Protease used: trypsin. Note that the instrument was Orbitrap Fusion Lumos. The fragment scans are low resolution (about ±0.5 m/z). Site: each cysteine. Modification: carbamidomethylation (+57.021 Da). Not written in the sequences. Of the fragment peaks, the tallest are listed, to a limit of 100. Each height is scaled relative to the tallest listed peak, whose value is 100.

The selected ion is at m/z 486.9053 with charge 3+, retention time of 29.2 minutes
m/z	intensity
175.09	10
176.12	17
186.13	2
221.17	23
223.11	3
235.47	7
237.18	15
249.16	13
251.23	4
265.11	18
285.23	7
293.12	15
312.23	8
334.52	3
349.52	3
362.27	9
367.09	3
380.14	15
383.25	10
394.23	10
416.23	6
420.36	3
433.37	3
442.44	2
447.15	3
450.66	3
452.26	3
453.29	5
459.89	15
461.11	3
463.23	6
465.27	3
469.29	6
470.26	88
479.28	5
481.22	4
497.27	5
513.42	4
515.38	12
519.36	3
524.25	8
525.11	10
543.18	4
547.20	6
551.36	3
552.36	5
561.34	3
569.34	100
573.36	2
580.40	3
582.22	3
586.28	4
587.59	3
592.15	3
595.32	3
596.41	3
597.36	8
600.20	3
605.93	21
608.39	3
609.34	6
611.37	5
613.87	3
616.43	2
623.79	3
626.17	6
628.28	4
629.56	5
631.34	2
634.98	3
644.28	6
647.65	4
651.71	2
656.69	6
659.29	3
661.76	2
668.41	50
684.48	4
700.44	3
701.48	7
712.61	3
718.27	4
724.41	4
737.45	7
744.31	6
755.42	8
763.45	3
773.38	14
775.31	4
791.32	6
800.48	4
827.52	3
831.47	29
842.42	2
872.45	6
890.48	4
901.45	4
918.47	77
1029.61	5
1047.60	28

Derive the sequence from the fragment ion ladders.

Since the precursor at m/z 486.9053 has charge 3+, its neutral mass is 1457.694 Da.

Reading from the C-terminal end, the y series starts at water plus a proton (19.018):
y1 175.09: +156.07 = R
y2 312.23: +137.14 = H
y3 383.25: +71.02 = A
y4 470.26: +87.01 = S
y5 569.34: +99.08 = V
y6 668.41: +99.07 = V
y7 831.47: +163.06 = Y
y8 918.47: +87.00 = S
y9 1047.60: +129.13 = E
What is left from the last y ion to MH+: 411.10 = a gap (residues unknown)

The b ions, taken from the N-terminus, build up from a proton (1.007):
b2 249.16: +248.15 = a gap, perhaps F + T, or M(+15.99) + T
b ion 628.28: +379.12 = a gap (residues unknown)
b ion 791.32: +163.04 = Y
b ion 890.48: +99.16 = V

b 249.16 plus y 1047.60 differs from the neutral mass plus two protons by 162.95 = Y

Sequence with mass gaps: (248.15 Da)YESYVVSAHR.

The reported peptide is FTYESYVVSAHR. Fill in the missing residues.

- FT: calculated 248.116, observed 248.15
Whole peptide: calculated 1457.694 Da, measured 1457.694.

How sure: secure
Fragment matches: 175.09: y1; 221.17: a2; 249.16: b2; 312.23: y2; 383.25: y3; 394.23: b3-H2O; 416.23: y7^2+; 452.26: y4-H2O; 459.89: y8^2+; 470.26: y4; 515.38: y9-H2O^2+; 551.36: y5-H2O; 569.34: y5; 605.93: y10^2+; 628.28: b5; 668.41: y6; 773.38: b6-H2O; 791.32: b6; 831.47: y7; 890.48: b7; 918.47: y8; 1047.60: y9